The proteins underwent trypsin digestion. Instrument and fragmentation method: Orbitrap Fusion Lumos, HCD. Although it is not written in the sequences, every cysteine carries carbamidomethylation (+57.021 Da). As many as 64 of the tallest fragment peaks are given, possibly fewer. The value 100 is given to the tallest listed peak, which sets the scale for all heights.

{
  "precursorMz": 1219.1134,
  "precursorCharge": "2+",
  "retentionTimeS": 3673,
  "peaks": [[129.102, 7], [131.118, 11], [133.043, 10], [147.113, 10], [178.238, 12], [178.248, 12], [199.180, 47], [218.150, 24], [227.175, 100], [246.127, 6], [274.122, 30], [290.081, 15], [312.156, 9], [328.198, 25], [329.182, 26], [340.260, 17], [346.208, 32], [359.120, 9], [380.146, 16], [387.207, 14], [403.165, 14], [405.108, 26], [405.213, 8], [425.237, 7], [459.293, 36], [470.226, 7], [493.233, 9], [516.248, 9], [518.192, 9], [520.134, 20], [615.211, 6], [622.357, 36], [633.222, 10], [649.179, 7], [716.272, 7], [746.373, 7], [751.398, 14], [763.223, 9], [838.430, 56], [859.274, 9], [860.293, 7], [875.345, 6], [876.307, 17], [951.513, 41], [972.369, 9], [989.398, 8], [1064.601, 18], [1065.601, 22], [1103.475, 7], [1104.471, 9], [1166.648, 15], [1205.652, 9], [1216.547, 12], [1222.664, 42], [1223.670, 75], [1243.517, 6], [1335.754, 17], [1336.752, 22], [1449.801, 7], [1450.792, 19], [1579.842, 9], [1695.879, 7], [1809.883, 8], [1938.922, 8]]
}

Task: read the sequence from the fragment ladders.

A neutral mass of 2436.212 Da follows from the precursor at m/z 1219.1134 with charge 2+.

Here is the y series, read from the C-terminus and starting from water plus a proton (19.018):
y1 147.113: +128.095 = K
y2 218.150: +71.037 = A
y3 346.208: +128.058 = Q
y4 459.293: +113.085 = L/I
y5 622.357: +163.064 = Y
y6 751.398: +129.041 = E
y7 838.430: +87.032 = S
y8 951.513: +113.083 = L/I
y9 1064.601: +113.088 = L/I
y11 1222.664: +158.063 = a gap that may be A + S, or G + T (this step gives no order)
y12 1335.754: +113.090 = L/I
y13 1449.801: +114.047 = N
Delta (MH+ - last y): 987.42 = a gap that this step does not resolve

In the b series, reading runs from the N-terminus and begins at a proton (1.007):
b2 227.175: +226.168 = perhaps L/I + L/I
b3 340.260: +113.085 = L/I

Given the precursor mass, the b ion at 340.260 and the y ion at 1449.801 break bonds that are 648.17 apart: a gap that this step does not resolve

These steps get as far as (226.168 Da)L(648.17 Da)NL(158.063 Da)LLSEYLQAK, leaving the gaps open. Mass does not tell L from I, so L stands for either.

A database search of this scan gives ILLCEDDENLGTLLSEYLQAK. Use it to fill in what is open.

226.168 Da is IL, whose residues add up to 226.168.
648.17 Da is C(+57.02)EDDE, whose residues add up to 648.170.
158.063 Da is GT, whose residues add up to 158.069.
Whole peptide: calculated 2436.209 Da, measured 2436.212.

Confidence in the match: almost certain
Identified fragments:
  147.113 y(1)
  218.150 y(2)
  346.208 y(3)
  459.293 y(4)
  622.357 y(5)
  751.398 y(6)
  838.430 y(7)
  951.513 y(8)
  1064.601 y(9)
  1222.664 y(11)
  1335.754 y(12)
  1449.801 y(13)
  227.175 b(2)
  340.260 b(3)
  129.102 y(1)-H2O
  328.198 y(3)-H2O
  329.182 y(3)-NH3
  1205.652 y(11)-NH3
  199.180 a(2)
  246.127 internal LC-CO
  274.122 internal LC
  290.081 internal CE
  359.120 internal DEN
  380.146 internal SEY
  387.207 internal LLC
  403.165 internal LCE
  405.108 internal CED
  405.213 internal YLQ
  493.233 internal LSEY
  516.248 internal LLCE
  518.192 internal LCED
  520.134 internal CEDD
  133.043 Imm-C(cam)
  1065.601 y(9) 13C
  1336.752 y(12) 13C